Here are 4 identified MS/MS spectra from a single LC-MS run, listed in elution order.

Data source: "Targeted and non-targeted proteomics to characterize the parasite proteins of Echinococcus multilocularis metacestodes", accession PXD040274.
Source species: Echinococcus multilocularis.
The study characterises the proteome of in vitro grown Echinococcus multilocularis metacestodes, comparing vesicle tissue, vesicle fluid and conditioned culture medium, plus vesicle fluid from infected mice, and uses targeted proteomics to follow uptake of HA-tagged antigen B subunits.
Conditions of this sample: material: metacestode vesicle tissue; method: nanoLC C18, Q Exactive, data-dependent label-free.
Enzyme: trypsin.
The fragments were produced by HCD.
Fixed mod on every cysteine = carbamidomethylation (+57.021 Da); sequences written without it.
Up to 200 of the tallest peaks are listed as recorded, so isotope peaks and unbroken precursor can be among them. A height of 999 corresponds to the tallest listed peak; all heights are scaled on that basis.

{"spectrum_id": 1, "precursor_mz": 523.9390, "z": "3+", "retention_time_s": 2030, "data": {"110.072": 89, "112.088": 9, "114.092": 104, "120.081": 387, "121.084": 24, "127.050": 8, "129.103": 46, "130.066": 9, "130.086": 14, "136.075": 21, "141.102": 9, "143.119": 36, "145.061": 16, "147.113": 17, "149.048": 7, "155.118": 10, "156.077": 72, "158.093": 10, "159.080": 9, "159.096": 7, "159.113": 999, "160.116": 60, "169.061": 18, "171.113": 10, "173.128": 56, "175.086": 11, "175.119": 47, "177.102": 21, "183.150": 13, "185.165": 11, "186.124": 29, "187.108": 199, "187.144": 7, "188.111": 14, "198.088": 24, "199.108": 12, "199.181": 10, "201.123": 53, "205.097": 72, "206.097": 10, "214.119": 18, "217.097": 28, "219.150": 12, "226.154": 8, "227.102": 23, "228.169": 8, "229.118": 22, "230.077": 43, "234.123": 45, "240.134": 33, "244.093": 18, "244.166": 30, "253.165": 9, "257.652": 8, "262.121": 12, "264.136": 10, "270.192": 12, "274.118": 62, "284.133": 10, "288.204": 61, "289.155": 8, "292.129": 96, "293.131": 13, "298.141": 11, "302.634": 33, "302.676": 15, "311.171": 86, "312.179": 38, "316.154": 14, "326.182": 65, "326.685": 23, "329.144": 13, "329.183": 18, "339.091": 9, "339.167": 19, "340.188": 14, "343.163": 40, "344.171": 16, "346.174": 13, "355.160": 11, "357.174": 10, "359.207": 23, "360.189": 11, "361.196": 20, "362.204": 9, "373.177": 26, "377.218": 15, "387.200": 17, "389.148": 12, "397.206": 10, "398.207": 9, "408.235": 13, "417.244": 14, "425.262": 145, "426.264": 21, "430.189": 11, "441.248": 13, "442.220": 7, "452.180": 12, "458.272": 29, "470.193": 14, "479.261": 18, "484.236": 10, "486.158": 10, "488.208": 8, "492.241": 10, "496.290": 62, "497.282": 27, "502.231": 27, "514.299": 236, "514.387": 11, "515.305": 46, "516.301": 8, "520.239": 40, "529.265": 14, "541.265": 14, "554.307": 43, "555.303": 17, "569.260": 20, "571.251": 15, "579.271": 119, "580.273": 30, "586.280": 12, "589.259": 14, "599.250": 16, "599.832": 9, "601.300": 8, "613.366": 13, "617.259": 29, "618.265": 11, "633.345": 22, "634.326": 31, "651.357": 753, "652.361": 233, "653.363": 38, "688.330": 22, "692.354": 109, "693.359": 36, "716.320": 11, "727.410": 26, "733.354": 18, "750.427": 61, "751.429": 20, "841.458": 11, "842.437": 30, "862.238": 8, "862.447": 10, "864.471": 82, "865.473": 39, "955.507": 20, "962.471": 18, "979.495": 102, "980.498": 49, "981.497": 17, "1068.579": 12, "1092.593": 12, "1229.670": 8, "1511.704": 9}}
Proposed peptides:
- SVFGSLDNVPELRH | 99%
Chemical formula: C69H108N20O22; Calculated monoisotopic mass: 1568.7947 Da; Mass error: +0.3 ppm; Protein: cAMP-dependent protein kinase type II regulatory subunit (EmuJ_000775600, A0A068Y6M8); Measured neutral mass: 1568.795 Da; Order not shown by the fragments: S1-V2, F3-L6
Fragment ions: immonium H at 110.07, immonium R-NH3 at 112.09, immonium F at 120.08, immonium F isotope at 121.08, internal GS-H2O at 127.05, internal GS at 145.06, y1 at 156.08, a2 at 159.11, a2 isotope at 160.12, internal SL-CO at 173.13, internal FG-CO at 177.10, internal NV-CO at 186.12, b2 at 187.11, b2 isotope at 188.11, internal PE-CO at 199.11, internal SL at 201.12, internal FG at 205.10, internal NV at 214.12, internal PE at 227.10, internal LD at 229.12, internal DN at 230.08, internal LR at 270.19, internal FGS-H2O at 274.12, internal FGS at 292.13, internal FGS isotope at 293.13, internal NVP at 311.17, y2 at 312.18, y5²⁺ at 326.18, y5²⁺ isotope at 326.69, internal DNV at 329.14, internal PEL at 340.19, internal LDN at 343.16, y3-NH3 at 408.24, y3 at 425.26, y3 isotope at 426.26, internal PELR at 496.29, y4 at 554.31, y5-H2O at 633.35, y5-NH3 at 634.33, y5 at 651.36, y5 isotope at 652.36, y5 2nd isotope at 653.36, b7-H2O at 688.33, y12²⁺ at 692.35, y6 at 750.43, y6 isotope at 751.43, y7 at 864.47, y7 isotope at 865.47, y8-NH3 at 962.47, y8 at 979.50, y8 isotope at 980.50, y8 2nd isotope at 981.50

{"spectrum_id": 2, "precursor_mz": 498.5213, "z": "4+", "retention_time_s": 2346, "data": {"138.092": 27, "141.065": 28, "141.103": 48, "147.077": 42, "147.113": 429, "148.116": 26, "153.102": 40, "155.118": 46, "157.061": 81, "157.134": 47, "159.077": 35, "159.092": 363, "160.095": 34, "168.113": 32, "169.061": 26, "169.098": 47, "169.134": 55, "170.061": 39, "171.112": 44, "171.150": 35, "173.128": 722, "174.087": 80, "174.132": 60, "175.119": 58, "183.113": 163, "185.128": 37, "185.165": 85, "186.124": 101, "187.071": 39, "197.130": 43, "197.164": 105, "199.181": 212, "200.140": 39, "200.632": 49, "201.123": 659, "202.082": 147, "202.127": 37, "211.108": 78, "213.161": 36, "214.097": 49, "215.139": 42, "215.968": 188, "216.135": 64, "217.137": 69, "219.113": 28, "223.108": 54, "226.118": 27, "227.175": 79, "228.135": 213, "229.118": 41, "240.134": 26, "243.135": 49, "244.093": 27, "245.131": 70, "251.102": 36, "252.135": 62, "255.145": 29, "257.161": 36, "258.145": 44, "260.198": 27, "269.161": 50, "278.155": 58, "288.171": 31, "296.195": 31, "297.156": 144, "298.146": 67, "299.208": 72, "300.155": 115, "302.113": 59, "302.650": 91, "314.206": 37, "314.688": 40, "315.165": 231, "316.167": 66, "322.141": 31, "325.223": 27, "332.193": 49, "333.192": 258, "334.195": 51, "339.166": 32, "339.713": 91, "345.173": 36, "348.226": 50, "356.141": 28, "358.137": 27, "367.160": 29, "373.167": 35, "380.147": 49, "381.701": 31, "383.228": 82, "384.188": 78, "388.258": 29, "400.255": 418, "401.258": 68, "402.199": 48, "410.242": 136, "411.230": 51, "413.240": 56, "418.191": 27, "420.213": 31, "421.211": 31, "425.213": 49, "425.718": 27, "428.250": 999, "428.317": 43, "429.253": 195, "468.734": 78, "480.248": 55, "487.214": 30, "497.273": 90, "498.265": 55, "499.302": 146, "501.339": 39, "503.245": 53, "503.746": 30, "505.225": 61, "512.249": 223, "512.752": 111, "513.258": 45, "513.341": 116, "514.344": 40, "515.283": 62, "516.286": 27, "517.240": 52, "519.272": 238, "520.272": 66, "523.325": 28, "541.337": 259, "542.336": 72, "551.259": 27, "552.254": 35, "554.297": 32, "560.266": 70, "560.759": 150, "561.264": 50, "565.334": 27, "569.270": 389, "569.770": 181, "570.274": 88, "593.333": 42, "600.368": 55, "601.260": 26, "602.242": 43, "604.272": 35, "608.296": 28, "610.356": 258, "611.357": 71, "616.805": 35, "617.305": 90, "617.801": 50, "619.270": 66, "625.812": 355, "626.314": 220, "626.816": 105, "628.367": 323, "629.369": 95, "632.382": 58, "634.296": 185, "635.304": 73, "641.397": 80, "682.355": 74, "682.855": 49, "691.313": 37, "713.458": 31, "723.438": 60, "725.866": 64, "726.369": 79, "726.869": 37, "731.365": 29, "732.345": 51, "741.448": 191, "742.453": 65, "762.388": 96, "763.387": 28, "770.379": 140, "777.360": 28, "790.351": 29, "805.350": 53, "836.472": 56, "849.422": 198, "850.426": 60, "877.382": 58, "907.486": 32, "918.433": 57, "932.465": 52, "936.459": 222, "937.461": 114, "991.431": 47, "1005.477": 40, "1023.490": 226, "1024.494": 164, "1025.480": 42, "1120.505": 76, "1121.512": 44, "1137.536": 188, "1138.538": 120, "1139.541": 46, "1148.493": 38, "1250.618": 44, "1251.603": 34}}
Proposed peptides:
- KGEILSLLNSSSKDWWK | 99%
Chemical formula: C91H143N23O27; Calculated monoisotopic mass: 1990.0524 Da; Mass error: +1.9 ppm; Protein: Spectrin alpha actinin (EmuJ_000151600, A0A087VZH0); Measured neutral mass: 1990.056 Da; Order not shown by the fragments: K1-G2
Fragment ions: y1 at 147.11, y1 isotope at 148.12, internal GE-CO at 159.08, immonium W at 159.09, immonium W isotope at 160.10, b2-H2O at 168.11, internal GE-H2O at 169.06, b2-NH3 at 169.10, internal LS-CO at 173.13, internal NS-CO at 174.09, internal LS-CO isotope at 174.13, internal LS-H2O at 183.11, b2 at 186.12, internal GE at 187.07, internal IL-CO at 199.18, internal LN-CO at 200.14, internal LS at 201.12, internal NS at 202.08, internal LS isotope at 202.13, internal EI-CO at 215.14, internal SK at 216.14, internal IL at 227.18, internal LN at 228.14, internal EI at 243.14, internal ILS-H2O at 296.20, b3-H2O at 297.16, internal GEI at 300.16, internal DW at 302.11, internal ILS at 314.21, b6²⁺ at 314.69, b3 at 315.17, b3 isotope at 316.17, y2 at 333.19, y2 isotope at 334.20, internal WW-CO at 345.17, internal WW at 373.17, y5²⁺ at 381.70, a4 at 400.26, a4 isotope at 401.26, internal LNSS at 402.20, b4-H2O at 410.24, internal GEIL at 413.24, internal SSKD at 418.19, y6²⁺ at 425.21, y6²⁺ isotope at 425.72, b4 at 428.25, b4 isotope at 429.25, y7²⁺ at 468.73, y8-H2O²⁺ at 503.25, y8-H2O²⁺ isotope at 503.75, y8²⁺ at 512.25, y8²⁺ isotope at 512.75, y8²⁺ 2nd isotope at 513.26, a5 at 513.34, a5 isotope at 514.34, internal SKDW at 517.24, y3 at 519.27, y3 isotope at 520.27, b5-H2O at 523.33, b5 at 541.34, b5 isotope at 542.34, y9-H2O²⁺ at 560.27, y9-NH3²⁺ at 560.76, y9-NH3²⁺ isotope at 561.26, y9²⁺ at 569.27, y9²⁺ isotope at 569.77, y9²⁺ 2nd isotope at 570.27, a6 at 600.37, b6-H2O at 610.36, b6-H2O isotope at 611.36, y10-H2O²⁺ at 616.81, y10-NH3²⁺ at 617.31, y10-NH3²⁺ isotope at 617.80, y10²⁺ at 625.81, y10²⁺ isotope at 626.31, y10²⁺ 2nd isotope at 626.82, b6 at 628.37, b6 isotope at 629.37, y4 at 634.30, y4 isotope at 635.30, y11²⁺ at 682.36, y11²⁺ isotope at 682.86, a7 at 713.46, b7-H2O at 723.44, y12²⁺ at 725.87, y12²⁺ isotope at 726.37, y12²⁺ 2nd isotope at 726.87, b7 at 741.45, b7 isotope at 742.45, y5 at 762.39, y5 isotope at 763.39, y6 at 849.42, y6 isotope at 850.43, y7 at 936.46, y7 isotope at 937.46, y8-H2O at 1005.48, y8 at 1023.49, y8 isotope at 1024.49, y9-NH3 at 1120.51, y9-NH3 isotope at 1121.51, y9 at 1137.54, y9 isotope at 1138.54, y9 2nd isotope at 1139.54, y10 at 1250.62

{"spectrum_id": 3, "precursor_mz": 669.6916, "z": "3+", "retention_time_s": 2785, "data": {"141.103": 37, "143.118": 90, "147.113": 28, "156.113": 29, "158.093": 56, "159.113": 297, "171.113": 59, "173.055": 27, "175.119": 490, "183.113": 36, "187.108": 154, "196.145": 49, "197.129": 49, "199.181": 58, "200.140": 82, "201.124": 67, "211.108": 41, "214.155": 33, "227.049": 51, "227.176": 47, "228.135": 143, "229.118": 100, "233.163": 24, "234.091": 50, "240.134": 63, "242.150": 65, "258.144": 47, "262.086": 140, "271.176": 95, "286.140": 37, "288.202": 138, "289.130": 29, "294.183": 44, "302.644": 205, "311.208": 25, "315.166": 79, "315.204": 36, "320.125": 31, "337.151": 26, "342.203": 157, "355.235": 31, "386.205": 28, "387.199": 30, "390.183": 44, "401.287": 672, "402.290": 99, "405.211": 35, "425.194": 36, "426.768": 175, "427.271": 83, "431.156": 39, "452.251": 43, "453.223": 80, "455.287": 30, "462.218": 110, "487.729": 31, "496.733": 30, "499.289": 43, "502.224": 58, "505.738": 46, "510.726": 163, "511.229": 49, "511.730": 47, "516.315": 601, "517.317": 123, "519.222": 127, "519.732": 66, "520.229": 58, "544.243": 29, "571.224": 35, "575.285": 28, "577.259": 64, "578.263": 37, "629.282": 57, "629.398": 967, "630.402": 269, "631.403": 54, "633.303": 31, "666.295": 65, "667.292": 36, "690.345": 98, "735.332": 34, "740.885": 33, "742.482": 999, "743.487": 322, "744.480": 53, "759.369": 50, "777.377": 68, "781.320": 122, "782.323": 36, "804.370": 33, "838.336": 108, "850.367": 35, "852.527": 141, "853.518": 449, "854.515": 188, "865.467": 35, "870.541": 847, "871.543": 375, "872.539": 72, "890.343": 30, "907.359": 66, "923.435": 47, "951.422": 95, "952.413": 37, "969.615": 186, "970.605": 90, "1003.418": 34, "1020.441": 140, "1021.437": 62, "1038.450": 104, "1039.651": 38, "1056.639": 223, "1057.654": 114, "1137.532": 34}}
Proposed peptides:
- TCKEFDGLSVQLLDLIR | 99%
Chemical formula: C88H147N23O28S; Calculated monoisotopic mass: 2006.0507 Da; Mass error: +1.1 ppm; Measured neutral mass: 2006.053 Da; Order not shown by the fragments: T1-C2
Fragment ions: internal GL-CO at 143.12, y1-NH3 at 158.09, internal SV-CO at 159.11, internal GL at 171.11, internal DG at 173.06, y1 at 175.12, internal LS-H2O at 183.11, internal SV at 187.11, internal LL-CO at 199.18, internal VQ-CO at 200.14, internal LS at 201.12, internal QL-CO at 214.16, internal LL at 227.18, internal VQ at 228.14, internal LD at 229.12, a2 at 234.09, internal KE-H2O at 240.13, internal QL at 242.15, internal KE at 258.14, b2 at 262.09, y2-NH3 at 271.18, internal DGL at 286.14, y2 at 288.20, internal CK at 289.13, internal SVQ at 315.17, y5²⁺ at 315.20, internal FDG at 320.13, internal LLD at 342.20, internal QLL at 355.24, b3 at 390.18, y3 at 401.29, y3 isotope at 402.29, internal KEF at 405.21, y7-H2O²⁺ at 426.77, y7-H2O²⁺ isotope at 427.27, internal LLDL at 455.29, y4-NH3 at 499.29, b9-H2O²⁺ at 510.73, b9-H2O²⁺ isotope at 511.23, b9-H2O²⁺ 2nd isotope at 511.73, y4 at 516.32, y4 isotope at 517.32, b4 at 519.22, b9²⁺ at 519.73, b9²⁺ isotope at 520.23, y5 at 629.40, y5 isotope at 630.40, y5 2nd isotope at 631.40, b11²⁺ at 633.30, b5 at 666.30, y6 at 742.48, y6 isotope at 743.49, b6 at 781.32, b6 isotope at 782.32, b7 at 838.34, y7-H2O at 852.53, y7-NH3 at 853.52, y7-NH3 isotope at 854.52, y7 at 870.54, y7 isotope at 871.54, y7 2nd isotope at 872.54, a8 at 923.44, b8 at 951.42, y8 at 969.62, b9-H2O at 1020.44, b9-H2O isotope at 1021.44, b9 at 1038.45, y9 at 1056.64, b10 at 1137.53

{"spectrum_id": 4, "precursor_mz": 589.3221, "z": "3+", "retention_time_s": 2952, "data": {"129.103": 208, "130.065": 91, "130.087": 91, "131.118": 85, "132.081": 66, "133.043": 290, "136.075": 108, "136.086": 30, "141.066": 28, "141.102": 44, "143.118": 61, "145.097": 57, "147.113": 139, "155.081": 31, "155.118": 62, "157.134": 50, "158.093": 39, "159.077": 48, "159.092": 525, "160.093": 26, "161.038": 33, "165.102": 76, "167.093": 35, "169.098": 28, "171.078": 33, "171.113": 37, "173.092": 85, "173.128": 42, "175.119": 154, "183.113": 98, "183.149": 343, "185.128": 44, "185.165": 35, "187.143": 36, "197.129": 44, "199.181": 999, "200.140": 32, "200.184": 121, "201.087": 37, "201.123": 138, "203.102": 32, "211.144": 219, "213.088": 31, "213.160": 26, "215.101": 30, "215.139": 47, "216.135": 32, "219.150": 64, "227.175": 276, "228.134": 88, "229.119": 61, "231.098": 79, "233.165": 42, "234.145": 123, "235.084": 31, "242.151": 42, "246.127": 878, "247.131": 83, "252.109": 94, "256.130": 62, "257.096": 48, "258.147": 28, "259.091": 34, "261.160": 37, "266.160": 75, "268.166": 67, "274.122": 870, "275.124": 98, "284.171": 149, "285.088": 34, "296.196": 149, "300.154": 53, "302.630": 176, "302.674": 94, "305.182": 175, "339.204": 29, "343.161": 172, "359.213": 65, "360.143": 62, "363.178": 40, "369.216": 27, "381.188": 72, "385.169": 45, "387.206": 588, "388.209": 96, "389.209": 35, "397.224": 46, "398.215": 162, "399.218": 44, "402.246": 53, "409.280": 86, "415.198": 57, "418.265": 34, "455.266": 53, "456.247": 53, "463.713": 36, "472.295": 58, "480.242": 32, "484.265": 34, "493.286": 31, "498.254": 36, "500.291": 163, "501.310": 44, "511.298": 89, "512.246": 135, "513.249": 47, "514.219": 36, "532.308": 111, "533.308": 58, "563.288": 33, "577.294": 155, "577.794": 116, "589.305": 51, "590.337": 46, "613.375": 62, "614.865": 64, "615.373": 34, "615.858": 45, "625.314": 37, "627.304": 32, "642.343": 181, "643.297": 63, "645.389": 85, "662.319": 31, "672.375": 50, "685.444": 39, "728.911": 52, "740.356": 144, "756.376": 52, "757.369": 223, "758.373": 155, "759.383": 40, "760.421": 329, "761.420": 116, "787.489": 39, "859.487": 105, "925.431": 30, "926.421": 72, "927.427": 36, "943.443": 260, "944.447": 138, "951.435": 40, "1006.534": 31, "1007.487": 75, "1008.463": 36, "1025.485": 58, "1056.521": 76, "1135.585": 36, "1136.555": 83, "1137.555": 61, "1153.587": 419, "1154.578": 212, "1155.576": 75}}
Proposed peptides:
- LLCLIPLWDMINHK | 99%
Chemical formula: C82H132N20O19S2; Calculated monoisotopic mass: 1764.9419 Da; Mass error: +1.5 ppm; Protein: protein-histidine N-methyltransferase (EmuJ_000849700, A0A068YCA2); Measured neutral mass: 1764.944 Da; Order not shown by the fragments: none
Fragment ions: y1-H2O at 129.10, y1-NH3 at 130.09, immonium C(cam) at 133.04, y1 at 147.11, immonium W at 159.09, immonium W isotope at 160.09, a2 at 199.18, a2 isotope at 200.18, b2 at 227.18, y2-H2O at 266.16, y2 at 284.17, a3 at 359.21, y3-NH3 at 381.19, b3 at 387.21, b3 isotope at 388.21, b3 2nd isotope at 389.21, internal PLW at 397.22, y3 at 398.22, y3 isotope at 399.22, internal LWD at 415.20, y7-NH3²⁺ at 463.71, a4 at 472.30, y4-H2O at 493.29, b4 at 500.29, y4 at 511.30, y9²⁺ at 577.29, y9²⁺ isotope at 577.79, b5 at 613.38, y5-NH3 at 625.31, y5 at 642.34, internal PLWDMI at 756.38, y6 at 757.37, y6 isotope at 758.37, y7-H2O at 925.43, y7-NH3 at 926.42, y7-NH3 isotope at 927.43, y7 at 943.44, y7 isotope at 944.45, y8 at 1056.52, y9-H2O at 1135.59, y9-NH3 at 1136.56, y9-NH3 isotope at 1137.56, y9 at 1153.59